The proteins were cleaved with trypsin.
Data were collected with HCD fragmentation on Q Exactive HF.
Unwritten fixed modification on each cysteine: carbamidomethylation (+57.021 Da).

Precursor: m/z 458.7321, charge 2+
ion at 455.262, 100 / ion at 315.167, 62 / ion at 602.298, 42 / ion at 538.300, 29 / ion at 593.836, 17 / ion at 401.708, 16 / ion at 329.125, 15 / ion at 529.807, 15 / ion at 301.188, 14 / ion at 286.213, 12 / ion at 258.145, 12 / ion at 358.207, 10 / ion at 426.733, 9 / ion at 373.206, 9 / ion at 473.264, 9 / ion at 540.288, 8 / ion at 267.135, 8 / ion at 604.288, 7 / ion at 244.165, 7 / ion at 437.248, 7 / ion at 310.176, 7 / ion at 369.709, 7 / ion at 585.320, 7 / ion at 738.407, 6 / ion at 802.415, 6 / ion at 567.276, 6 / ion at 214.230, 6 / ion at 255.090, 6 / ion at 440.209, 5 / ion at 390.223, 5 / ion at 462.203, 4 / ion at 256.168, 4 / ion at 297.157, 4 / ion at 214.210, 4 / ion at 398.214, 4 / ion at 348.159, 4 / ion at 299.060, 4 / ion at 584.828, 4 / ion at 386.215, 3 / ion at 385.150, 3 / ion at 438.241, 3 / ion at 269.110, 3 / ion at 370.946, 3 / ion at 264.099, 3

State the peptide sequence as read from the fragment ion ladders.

Given a precursor m/z of 458.7321 and a charge of 2+, the neutral mass equals 915.450 Da.

Stepping through the y ions from the C-terminus, beginning from water plus a proton (19.018):
y2 244.165: +225.147 = a gap (could be K + P, in either order)
y3 301.188: +57.023 = G
y4 358.207: +57.019 = G
y5 455.262: +97.055 = P
y6 602.298: +147.036 = M(+15.99)
y? 802.415: +200.117 = a gap (could be L/I + S, or T + V, in either order)
From the final y ion to the whole peptide (MH+): 114.04 = tentatively N, or G + G

The b series goes from the N-terminus, and its starting value is a proton (1.007):
b? 315.167: +314.160 = a gap (could be K + W, in either order)
b? 462.203: +147.036 = M(+15.99)

Partial sequence: <gap 114.04><gap 200.117>M(+15.99)PGG<gap 225.147>.

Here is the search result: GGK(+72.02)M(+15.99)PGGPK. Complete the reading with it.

114.04: GG, 114.043 by calculation
200.117: K(+72.02), 200.116 by calculation
225.147: PK, 225.148 by calculation
Whole peptide: calculated 915.448 Da, measured 915.450.

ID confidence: probable
Marked peaks: 244.17 = y2, 258.15 = internal GK(+72.02), 297.16 = b3-18, 301.19 = y3, 315.17 = b3, 348.16 = internal K(+72.02)M(+15.99), 358.21 = y4, 369.71 = y7-64(2+), 401.71 = y7(2+), 426.73 = prec-64(2+), 455.26 = y5, 462.20 = b4, 538.30 = y6-64, 602.30 = y6, 802.42 = y7